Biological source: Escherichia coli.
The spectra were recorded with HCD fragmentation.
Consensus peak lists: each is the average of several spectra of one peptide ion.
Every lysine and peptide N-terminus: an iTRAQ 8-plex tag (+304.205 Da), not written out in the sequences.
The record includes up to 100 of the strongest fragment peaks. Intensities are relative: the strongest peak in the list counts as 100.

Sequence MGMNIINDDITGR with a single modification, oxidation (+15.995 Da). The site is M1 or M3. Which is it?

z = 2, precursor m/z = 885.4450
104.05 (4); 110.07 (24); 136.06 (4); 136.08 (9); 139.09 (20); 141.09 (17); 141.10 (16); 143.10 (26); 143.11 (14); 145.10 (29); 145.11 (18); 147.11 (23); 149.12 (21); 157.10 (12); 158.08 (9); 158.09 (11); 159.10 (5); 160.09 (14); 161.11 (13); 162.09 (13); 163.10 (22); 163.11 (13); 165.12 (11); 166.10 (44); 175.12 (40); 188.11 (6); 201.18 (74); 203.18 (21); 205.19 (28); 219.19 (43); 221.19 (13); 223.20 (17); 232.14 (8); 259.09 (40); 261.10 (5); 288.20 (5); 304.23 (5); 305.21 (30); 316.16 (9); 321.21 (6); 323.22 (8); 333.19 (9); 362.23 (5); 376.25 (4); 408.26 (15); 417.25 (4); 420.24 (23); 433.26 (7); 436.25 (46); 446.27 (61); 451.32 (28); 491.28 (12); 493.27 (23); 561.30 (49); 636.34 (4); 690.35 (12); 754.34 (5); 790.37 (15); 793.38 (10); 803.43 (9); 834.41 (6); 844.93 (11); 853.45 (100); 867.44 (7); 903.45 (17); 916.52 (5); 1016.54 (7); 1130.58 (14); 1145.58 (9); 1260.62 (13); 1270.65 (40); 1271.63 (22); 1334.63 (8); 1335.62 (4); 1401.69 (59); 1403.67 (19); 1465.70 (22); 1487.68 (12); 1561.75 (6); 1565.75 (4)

Modified at M3: MGM[Oxidation]NIINDDITGR. b1+ at 436.25, b2+ at 493.27 and y12+ at 1334.63: consistent with M3, not with M1.

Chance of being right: 0.99
Matched peaks: {"y1+": 175.12, "y2+": 232.14, "y3+": 333.19, "y4+": 446.27, "y5+": 561.30, "y7+": 790.37, "y8+": 903.45, "y9+": 1016.54, "y10+": 1130.58, "y12+": 1334.63, "b1+": 436.25, "b2+": 493.27, "b4+": 754.34, "b5+": 867.44, "y1-NH3+": 158.09, "y3-NH3+": 316.16, "y11-NH3+": 1260.62, "y12-CH4SO+": 1270.65, "b4-CH4SO+": 690.35, "b5-CH4SO+": 803.43, "b6-CH4SO+": 916.52, "b8-CH4SO+": 1145.58, "a1+": 408.26, "precursor-CH4SO++": 853.45, "immonium M": 104.05, "cleaved tag": 305.21, "y12-CH4SO+ isotope": 1271.63, "y12+ isotope": 1335.62}